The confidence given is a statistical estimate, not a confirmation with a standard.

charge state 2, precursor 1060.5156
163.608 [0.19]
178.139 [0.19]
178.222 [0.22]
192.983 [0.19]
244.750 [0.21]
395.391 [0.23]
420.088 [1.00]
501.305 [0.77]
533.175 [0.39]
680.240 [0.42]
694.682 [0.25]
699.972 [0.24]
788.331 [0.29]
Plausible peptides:
1. C[Pyro-carbamidomethyl]EM[Oxidation]LFEDLLLNEIPEKK (about even)
Observed mass: 2119.017 Da
Assigned peaks: 420.09 b(3), 501.31 y(4), 533.18 b(4), 680.24 b(5)

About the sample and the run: The specimen is from Homo sapiens. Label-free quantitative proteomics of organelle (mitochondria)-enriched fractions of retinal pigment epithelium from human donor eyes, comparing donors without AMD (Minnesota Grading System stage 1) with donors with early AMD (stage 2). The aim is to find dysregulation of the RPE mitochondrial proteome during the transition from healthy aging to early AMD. Recorded for this sample: material: retinal pigment epithelium, organelle-enriched fraction; clinical group: no AMD (Minnesota Grading System stage 1). Digest: trypsin. Spectra from Orbitrap Fusion Lumos.